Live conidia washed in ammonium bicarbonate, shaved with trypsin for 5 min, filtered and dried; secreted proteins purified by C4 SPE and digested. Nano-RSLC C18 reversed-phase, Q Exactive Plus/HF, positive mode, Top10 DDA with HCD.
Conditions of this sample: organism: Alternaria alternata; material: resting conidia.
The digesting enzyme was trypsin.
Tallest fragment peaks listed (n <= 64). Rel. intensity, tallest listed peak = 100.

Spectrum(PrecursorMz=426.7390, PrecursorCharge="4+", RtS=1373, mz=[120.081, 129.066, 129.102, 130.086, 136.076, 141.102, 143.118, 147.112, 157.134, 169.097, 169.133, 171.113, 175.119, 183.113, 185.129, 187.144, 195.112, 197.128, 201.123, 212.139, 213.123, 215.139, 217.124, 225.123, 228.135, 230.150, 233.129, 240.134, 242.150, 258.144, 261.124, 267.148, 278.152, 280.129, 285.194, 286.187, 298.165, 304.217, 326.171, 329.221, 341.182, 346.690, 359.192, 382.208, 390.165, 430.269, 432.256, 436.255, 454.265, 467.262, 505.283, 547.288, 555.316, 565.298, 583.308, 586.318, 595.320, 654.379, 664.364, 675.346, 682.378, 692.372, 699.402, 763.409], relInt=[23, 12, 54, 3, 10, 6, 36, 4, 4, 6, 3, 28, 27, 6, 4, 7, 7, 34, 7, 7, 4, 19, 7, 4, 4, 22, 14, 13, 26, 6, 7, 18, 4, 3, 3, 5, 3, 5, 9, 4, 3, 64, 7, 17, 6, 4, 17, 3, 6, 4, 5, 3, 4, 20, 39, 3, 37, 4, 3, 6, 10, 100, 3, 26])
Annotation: [(692.37, "y5+"), (346.69, "y5++"), (583.31, "b5-H2O+"), (595.32, "y4+"), (143.12, "int(VA-CO)"), (171.11, "int(VA)"), (175.12, "y1+"), (763.41, "y6+"), (242.15, "int(AGL)"), (230.15, "int(TK)"), (215.14, "a2+"), (382.21, "y6++"), (432.26, "y3+"), (233.13, "int(PY-CO)"), (240.13, "int(KE-H2O)"), (129.07, "int(AG)"), (136.08, "imm(Y)"), (682.38, "b6-H2O+"), (326.17, "b3-H2O+"), (212.14, "int(TK-H2O)"), (261.12, "int(PY)"), (359.19, "int(TKE)"), (675.35, "y5-NH3+"), (141.10, "int(AP-CO)"), (390.17, "int(PYE)"), (258.14, "int(KE)"), (169.10, "int(AP)"), (286.19, "y2-NH3+"), (225.12, "b2-H2O+"), (555.32, "b11++"), (467.26, "y8++"), (228.14, "int(VAG)"), (185.13, "int(LA)"), (157.13, "int(LA-CO)"), (298.17, "y4++"), (341.18, "int(TKE-H2O)")]
First choice: EITKEVAGLAPYEKR
Confidence in the match: 99%
Competing matches: none
Modifications: none
Precursor error: +0.9 ppm
Share of listed intensity explained: 71%
Bond coverage: 6 of 14
Source protein: 60S ribosomal protein L36 (AA0117_g7793, A0A177DP75)
Location: 46-60
Observed mass: 1702.927 Da
Order not shown by the fragments: E1-A7, G8-L9, E13-K14